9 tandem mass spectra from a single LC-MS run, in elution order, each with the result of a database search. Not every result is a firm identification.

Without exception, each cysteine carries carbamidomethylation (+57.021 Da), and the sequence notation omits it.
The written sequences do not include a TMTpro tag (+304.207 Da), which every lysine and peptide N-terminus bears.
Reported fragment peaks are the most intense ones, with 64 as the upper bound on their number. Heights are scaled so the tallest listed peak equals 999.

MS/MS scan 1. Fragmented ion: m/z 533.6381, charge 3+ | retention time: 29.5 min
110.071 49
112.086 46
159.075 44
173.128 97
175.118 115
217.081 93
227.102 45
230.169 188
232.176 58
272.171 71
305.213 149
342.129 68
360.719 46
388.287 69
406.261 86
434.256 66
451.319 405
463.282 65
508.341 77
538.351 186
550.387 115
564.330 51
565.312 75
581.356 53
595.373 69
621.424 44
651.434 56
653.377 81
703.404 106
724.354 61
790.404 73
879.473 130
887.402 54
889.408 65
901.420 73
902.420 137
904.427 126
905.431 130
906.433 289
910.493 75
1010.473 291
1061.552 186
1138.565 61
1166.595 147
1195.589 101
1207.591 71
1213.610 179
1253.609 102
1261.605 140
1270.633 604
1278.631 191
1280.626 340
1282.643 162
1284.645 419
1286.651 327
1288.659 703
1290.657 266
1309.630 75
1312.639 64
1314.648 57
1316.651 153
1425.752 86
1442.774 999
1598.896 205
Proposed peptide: TGTRPEDSK
P(correct): 0.90
Modifications: only the fixed ones | Residues the ladder does not order: P5-E6
Assigned peaks: 451.319 y_1; 538.351 y_2; 653.377 y_3; 879.473 y_5; 406.261 b_1; 463.282 b_2; 564.330 b_3; 360.719 b_4++; 1061.552 b_7; 703.404 b_4-NH3; 1598.896 p; 112.086 immonium R-NH3; 305.213 cleaved tag

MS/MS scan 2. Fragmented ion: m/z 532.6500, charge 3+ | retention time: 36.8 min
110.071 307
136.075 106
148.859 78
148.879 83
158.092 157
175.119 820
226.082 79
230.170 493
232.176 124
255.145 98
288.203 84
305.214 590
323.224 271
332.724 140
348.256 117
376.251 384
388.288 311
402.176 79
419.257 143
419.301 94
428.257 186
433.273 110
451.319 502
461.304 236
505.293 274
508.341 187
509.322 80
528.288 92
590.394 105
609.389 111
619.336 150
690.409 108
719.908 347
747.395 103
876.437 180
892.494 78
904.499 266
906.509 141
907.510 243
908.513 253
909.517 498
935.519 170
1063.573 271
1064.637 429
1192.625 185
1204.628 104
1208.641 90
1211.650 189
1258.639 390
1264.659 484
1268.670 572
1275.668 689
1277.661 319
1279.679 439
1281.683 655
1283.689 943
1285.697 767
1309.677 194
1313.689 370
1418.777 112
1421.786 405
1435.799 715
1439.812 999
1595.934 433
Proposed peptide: AENQELKR
P(correct): 0.90
Modifications: only the fixed ones | Source protein: Zinc finger CCHC domain-containing protein 8 (Zcchc8, Q9CYA6) | Protein's organism: Mus musculus | Residues the ladder does not order: L6-K7
Assigned peaks: 175.119 y_1; 376.251 b_1; 505.293 b_2; 619.336 b_3; 747.395 b_4; 876.437 b_5; 158.092 y_1-NH3; 590.394 y_2-NH3; 348.256 a_1; 1595.934 p; 305.214 cleaved tag

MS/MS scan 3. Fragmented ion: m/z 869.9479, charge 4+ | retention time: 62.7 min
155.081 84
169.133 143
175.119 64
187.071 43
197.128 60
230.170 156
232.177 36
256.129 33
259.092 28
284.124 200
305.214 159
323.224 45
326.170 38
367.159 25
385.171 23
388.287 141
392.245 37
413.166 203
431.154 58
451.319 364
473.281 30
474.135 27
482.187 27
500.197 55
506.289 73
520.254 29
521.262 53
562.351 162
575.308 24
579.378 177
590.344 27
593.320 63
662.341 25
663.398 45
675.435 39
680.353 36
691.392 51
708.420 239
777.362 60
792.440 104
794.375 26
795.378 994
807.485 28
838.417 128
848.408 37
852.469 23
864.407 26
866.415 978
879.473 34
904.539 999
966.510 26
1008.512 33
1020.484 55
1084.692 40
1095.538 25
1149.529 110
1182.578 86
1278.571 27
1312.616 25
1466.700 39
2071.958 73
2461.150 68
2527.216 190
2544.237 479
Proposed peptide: SNSSDAPGEESSSETEKEIPVEQK
P(correct): 0.99
Modifications: only the fixed ones | Source protein: Nucleolar RNA helicase 2 (Ddx21, Q9JIK5) | Protein's organism: Mus musculus | Residues the ladder does not order: P7-G8, S11-I19
Assigned peaks: 451.319 y_1; 579.378 y_2; 708.420 y_3; 807.485 y_4; 904.539 y_5; 392.245 b_1; 506.289 b_2; 593.320 b_3; 680.353 b_4; 795.378 b_5; 866.415 b_6; 1020.484 b_8; 1149.529 b_9; 1278.571 b_10; 562.351 y_2-NH3; 691.392 y_3-NH3; 575.308 b_3-H2O; 662.341 b_4-H2O; 777.362 b_5-H2O; 848.408 b_6-H2O; 838.417 a_6; 155.081 int(PG); 169.133 int(PV-CO); 187.071 int(DA); 197.128 int(PV); 259.092 int(EE); 284.124 int(DAP); 326.170 int(PVE); 413.166 int(PGEE); 500.197 int(PGEES); 663.398 int(TEK); 675.435 int(KEI); 792.440 int(ETEK); 305.214 cleaved tag

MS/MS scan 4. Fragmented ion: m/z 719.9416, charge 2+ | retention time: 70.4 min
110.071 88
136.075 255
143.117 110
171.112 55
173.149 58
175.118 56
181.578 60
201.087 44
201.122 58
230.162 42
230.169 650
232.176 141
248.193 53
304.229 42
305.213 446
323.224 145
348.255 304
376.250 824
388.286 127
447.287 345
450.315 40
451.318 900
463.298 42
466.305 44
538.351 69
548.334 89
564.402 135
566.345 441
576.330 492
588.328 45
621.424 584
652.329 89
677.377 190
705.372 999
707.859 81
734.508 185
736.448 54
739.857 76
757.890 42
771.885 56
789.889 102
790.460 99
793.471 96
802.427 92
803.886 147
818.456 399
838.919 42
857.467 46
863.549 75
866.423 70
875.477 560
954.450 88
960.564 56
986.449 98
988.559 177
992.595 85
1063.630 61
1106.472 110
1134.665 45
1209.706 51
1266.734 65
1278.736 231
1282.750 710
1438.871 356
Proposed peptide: AAEEIGIK
P(correct): 0.99
Modifications: only the fixed ones | Source protein: C-1-tetrahydrofolate synthase, cytoplasmic (Mthfd1, Q922D8) | Protein's organism: Mus musculus | Residues the ladder does not order: none
Assigned peaks: 451.318 y_1; 564.402 y_2; 621.424 y_3; 734.508 y_4; 863.549 y_5; 992.595 y_6; 1063.630 y_7; 376.250 b_1; 447.287 b_2; 576.330 b_3; 705.372 b_4; 818.456 b_5; 875.477 b_6; 988.559 b_7; 857.467 b_6-H2O; 348.255 a_1; 548.334 a_3; 677.377 a_4; 790.460 a_5; 960.564 a_7; 1438.871 p; 143.117 int(IG-CO); 171.112 int(IG); 201.087 int(AE); 305.213 cleaved tag

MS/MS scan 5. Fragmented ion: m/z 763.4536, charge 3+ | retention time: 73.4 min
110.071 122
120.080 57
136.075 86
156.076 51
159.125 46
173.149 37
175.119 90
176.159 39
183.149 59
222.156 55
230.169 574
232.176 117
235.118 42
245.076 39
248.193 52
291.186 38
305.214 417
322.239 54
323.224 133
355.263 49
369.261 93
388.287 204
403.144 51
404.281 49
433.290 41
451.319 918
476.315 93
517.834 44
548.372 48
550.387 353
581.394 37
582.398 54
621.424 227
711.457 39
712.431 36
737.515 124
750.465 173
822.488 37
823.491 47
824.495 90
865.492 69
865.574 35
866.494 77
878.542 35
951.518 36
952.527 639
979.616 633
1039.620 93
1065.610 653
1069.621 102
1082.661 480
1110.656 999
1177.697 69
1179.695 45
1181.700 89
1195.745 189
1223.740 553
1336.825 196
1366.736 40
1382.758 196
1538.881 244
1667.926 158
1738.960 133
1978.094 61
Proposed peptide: KQNMILSDEAVK
P(correct): 0.99
Modifications: only the fixed ones | Source protein: Transport and Golgi organization protein 1 homolog (Mia3, Q8BI84) | Protein's organism: Mus musculus | Residues the ladder does not order: none
Assigned peaks: 451.319 y_1; 550.387 y_2; 621.424 y_3; 750.465 y_4; 865.492 y_5; 952.527 y_6; 1065.610 y_7; 737.515 b_1; 369.261 b_1++; 865.574 b_2; 433.290 b_2++; 979.616 b_3; 1110.656 b_4; 1223.740 b_5; 1336.825 b_6; 712.431 b_7++; 1538.881 b_8; 1667.926 b_9; 1738.960 b_10; 1082.661 a_4; 1195.745 a_5; 245.076 int(DE); 403.144 int(SDEA); 305.214 cleaved tag

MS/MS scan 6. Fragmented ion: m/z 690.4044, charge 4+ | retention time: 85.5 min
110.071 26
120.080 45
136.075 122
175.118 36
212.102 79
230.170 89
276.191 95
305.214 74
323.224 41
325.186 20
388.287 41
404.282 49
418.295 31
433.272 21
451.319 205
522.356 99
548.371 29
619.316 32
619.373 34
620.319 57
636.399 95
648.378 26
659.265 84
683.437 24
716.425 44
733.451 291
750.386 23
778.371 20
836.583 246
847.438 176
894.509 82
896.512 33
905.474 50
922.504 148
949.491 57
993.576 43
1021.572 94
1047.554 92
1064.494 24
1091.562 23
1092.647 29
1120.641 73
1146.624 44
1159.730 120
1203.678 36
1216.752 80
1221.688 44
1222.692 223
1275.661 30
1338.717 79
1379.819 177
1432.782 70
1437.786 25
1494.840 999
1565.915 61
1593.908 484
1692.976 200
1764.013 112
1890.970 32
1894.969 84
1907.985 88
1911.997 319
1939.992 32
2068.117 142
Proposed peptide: VKPPEGYDVVAVYPNAK
P(correct): 0.99
Modifications: only the fixed ones | Source protein: PDZ and LIM domain protein 4 (Pdlim4, P70271) | Protein's organism: Mus musculus | Residues the ladder does not order: P3-E5
Assigned peaks: 451.319 y_1; 522.356 y_2; 636.399 y_3; 733.451 y_4; 896.512 y_5; 404.282 b_1; 836.583 b_2; 1159.730 b_5; 1216.752 b_6; 1379.819 b_7; 1494.840 b_8; 1593.908 b_9; 1692.976 b_10; 1764.013 b_11; 619.373 y_3-NH3; 716.425 y_4-NH3; 1565.915 a_9; 212.102 int(PN); 659.265 int(PPEGYD); 136.075 immonium Y; 305.214 cleaved tag
Probable second peptide in the scan: RGFQEVVTPNIFNSR, 3+, precursor 690.05. Ions: 175.118 y_1; 750.386 y_6; 847.438 y_7; 922.504 b_5; 1021.572 b_6; 1047.554 y_9; 1120.641 b_7; 1146.624 y_10; 1221.688 b_8; 1275.661 y_11; 1432.782 b_10

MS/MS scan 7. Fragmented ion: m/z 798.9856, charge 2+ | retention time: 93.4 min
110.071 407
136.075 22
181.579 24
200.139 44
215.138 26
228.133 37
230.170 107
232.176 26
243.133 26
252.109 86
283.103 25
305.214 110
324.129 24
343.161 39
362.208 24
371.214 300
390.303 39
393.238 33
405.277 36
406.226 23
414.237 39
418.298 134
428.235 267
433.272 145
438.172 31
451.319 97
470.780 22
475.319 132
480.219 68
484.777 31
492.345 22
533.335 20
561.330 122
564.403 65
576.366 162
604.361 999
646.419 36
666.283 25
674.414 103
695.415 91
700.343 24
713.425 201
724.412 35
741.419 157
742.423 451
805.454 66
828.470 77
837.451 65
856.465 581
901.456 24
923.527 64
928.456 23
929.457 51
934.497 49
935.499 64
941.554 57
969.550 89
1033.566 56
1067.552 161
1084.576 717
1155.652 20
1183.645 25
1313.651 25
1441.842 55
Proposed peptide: QQLMEVLK
P(correct): 0.90
Modifications: only the fixed ones | Source protein: Myb-binding protein 1A (Mybbp1a, Q7TPV4) | Protein's organism: Mus musculus | Residues the ladder does not order: none
Assigned peaks: 451.319 y_1; 564.403 y_2; 433.272 b_1; 561.330 b_2; 674.414 b_3; 805.454 b_4; 934.497 b_5; 1033.566 b_6; 405.277 a_1; 533.335 a_2; 646.419 a_3; 305.214 cleaved tag

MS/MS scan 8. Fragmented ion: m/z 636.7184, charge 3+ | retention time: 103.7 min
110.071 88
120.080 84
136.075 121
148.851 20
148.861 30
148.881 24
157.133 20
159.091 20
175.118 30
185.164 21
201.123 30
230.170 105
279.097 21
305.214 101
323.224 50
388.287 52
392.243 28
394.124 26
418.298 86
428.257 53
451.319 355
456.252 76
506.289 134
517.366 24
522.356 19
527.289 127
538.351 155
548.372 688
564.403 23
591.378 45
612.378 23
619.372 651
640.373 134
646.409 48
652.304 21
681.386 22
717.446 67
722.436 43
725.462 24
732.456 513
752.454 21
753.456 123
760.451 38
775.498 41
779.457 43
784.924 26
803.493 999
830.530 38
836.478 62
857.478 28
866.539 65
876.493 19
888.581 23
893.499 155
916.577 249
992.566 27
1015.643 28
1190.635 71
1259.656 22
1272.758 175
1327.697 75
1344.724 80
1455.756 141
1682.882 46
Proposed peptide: SNLLALVGGGSSPK
P(correct): 0.99
Modifications: only the fixed ones | Source protein: WD repeat domain phosphoinositide-interacting protein 4 (Wdr45, Q91VM3) | Protein's organism: Mus musculus | Residues the ladder does not order: none
Assigned peaks: 451.319 y_1; 548.372 y_2; 722.436 y_4; 779.457 y_5; 836.478 y_6; 893.499 y_7; 992.566 y_8; 392.243 b_1; 506.289 b_2; 619.372 b_3; 732.456 b_4; 803.493 b_5; 916.577 b_6; 1015.643 b_7; 591.378 a_3; 775.498 a_5; 888.581 a_6; 305.214 cleaved tag

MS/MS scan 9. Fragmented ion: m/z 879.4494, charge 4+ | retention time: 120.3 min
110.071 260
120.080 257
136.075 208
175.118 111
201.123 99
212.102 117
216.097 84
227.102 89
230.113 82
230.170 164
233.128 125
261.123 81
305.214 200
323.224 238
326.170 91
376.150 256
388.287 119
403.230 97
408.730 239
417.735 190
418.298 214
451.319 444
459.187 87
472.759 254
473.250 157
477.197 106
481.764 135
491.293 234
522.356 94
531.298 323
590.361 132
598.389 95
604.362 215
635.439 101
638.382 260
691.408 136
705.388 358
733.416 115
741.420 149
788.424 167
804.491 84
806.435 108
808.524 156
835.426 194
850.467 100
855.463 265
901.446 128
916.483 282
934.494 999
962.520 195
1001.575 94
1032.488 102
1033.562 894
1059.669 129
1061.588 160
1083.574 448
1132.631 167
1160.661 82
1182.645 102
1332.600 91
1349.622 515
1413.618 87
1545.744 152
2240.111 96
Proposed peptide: WVDTQVVLALPYDTPVPGYM(+15.99)NNTVNTMR
P(correct): 0.45
Also possible: WVDTQVVLALPYDTPVPGYMNNTVNTM(+15.99)R (prob. 0.45)
Localization is not certain.
Source protein: Glycogen phosphorylase, liver form (Pygl, Q9ET01) | Protein's organism: Mus musculus
Assigned peaks under the best match: 175.118 y_1; 1413.618 y_12; 491.293 b_1; 590.361 b_2; 705.388 b_3; 806.435 b_4; 934.494 b_5; 1033.562 b_6; 1132.631 b_7; 1032.488 y_9-CH4SO; 1349.622 y_12-CH4SO; 1545.744 y_14-CH4SO; 788.424 b_4-H2O; 916.483 b_5-H2O; 376.150 int(PYD); 477.197 int(PYDT); 136.075 immonium Y; 305.214 cleaved tag

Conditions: Species of origin: Mus musculus. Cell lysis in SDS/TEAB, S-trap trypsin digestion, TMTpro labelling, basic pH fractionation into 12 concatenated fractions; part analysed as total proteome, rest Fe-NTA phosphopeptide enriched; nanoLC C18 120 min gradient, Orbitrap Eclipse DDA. The sample: material: chondrocytes; extract: total protein (unenriched); fraction: 12. Cleavage enzyme: trypsin.